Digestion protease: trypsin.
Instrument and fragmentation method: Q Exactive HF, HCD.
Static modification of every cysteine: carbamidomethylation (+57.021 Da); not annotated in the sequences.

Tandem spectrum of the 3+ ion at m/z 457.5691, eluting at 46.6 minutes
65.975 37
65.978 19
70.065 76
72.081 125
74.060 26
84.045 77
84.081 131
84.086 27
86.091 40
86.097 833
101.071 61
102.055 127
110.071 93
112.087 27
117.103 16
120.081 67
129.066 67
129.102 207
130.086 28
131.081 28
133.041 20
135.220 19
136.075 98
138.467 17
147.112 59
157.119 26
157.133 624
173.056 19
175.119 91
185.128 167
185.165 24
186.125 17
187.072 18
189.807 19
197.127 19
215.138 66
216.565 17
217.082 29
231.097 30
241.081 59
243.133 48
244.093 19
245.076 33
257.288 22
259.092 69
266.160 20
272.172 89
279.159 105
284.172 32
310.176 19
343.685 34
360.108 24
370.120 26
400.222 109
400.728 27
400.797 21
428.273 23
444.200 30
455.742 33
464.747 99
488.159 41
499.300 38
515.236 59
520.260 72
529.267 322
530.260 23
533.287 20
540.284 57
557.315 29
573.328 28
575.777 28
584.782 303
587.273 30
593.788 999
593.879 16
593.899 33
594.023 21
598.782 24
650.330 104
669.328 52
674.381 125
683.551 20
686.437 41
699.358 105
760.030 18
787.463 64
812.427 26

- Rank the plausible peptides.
  ALEEELEERPR (high)

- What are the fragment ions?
  y1+ +R 175.119
y2+ +P 272.172
y3+ +R 428.273
y4+ +E 557.315
y4++ 279.159
y5++ +E 343.685
y6++ +L 400.222
y7++ +E 464.747
y8++ +E 529.267
y9++ +E 593.788
y10++ +L 650.330
b2+ +AL 185.128
y4-NH3+ 540.284
y5-NH3+ 669.328
y7-H2O++ 455.742
y8-H2O++ 520.260
y9-H2O++ 584.782
a2+ 157.133
internal LE-CO 215.138
internal EE-CO 231.097
internal EE-H2O 241.081
internal LE 243.133
internal EE 259.092
imm. P 70.065
imm. E-H2O 84.045
imm. L/I 86.097
imm. E 102.055
imm. R-NH3 112.087

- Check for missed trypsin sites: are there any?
  None.

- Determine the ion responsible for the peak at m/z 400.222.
  You are looking at y6++ at m/z 400.222, which corresponds to the last 6 residues (LEERPR), charge 2+.